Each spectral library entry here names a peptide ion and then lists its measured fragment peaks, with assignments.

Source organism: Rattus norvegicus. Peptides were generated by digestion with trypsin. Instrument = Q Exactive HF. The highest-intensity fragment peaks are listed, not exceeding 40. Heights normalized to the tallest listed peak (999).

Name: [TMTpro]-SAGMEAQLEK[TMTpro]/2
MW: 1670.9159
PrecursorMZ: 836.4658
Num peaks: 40
230.170 77
232.177 24
233.180 49
305.214 68 cleaved tag
323.225 20
388.288 22
392.246 75 b1
451.320 146 y1
463.283 48 b2
520.305 47 b3
580.362 90 y2
623.350 28 a4
651.345 67 b4
693.446 102 y3
752.393 25 a5
780.388 154 b5
804.479 22 y4-NH3
821.505 60 y4
827.460 44 precursor-H2O(2+)
851.424 122 b6
868.450 24
892.542 90 y5
951.488 35 a7
979.483 187 b7
1021.585 50 y6
1092.568 114 b8
1209.648 49 y8
1221.610 129 b9
1239.621 31
1280.687 50 y9
1285.635 21
1367.718 51
1439.752 43
1442.761 44
1493.767 58
1496.781 81
1510.786 555
1514.799 571
1654.900 24
1671.923 999 precursor
Certainty: 99%

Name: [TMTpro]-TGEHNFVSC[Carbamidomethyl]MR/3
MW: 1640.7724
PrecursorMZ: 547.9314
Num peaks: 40
110.071 999 immonium H
120.081 47 immonium F
175.119 98 y1
230.170 36
234.123 33
252.109 44 internal HN
289.133 50 y2-NH3
305.214 39 cleaved tag
323.225 93
406.262 39 b1
433.273 34
449.163 37 y3-NH3
463.283 91 b2
466.190 38 y3
536.195 44 y4-NH3
553.222 331 y4
564.331 160 a3
591.323 36
592.326 690 b3
652.290 321 y5
683.380 47
701.390 96 a4
729.384 325 b4
799.359 414 y6
809.343 39
843.427 276 b5
896.375 100 y7-NH3
913.401 420 y7
924.369 57
945.473 36
962.500 41 a6
990.495 63 b6
1033.434 48 y8-NH3
1044.543 50
1050.459 85 y8
1236.525 44 y10
1480.804 39
1484.653 44
1484.819 51
1642.099 72
Certainty: 99%

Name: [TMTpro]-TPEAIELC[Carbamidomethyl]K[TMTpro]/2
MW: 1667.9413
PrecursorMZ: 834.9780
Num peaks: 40
120.081 77
230.113 240
230.170 129
233.180 88
298.140 69 internal PEA
305.214 189 cleaved tag
323.225 94
348.256 56
362.236 93
378.267 109 a1
388.288 57
406.262 571 b1
434.257 137
451.320 179 y1
611.350 234 y2
614.346 54 b3-H2O
632.357 170 b3
703.395 172 b4
707.353 85
724.435 218 y3
760.417 53
764.374 50
807.419 67
816.479 131 b5
853.476 244 y4
945.522 197 b6
966.561 103 y5
1037.599 120 y6
1058.605 119 b7
1103.557 85
1107.577 110
1221.554 56
1263.694 578 y8
1437.779 52
1490.801 70
1494.814 56
1508.814 702
1512.827 514
1651.942 61
1669.953 999
Certainty: 99%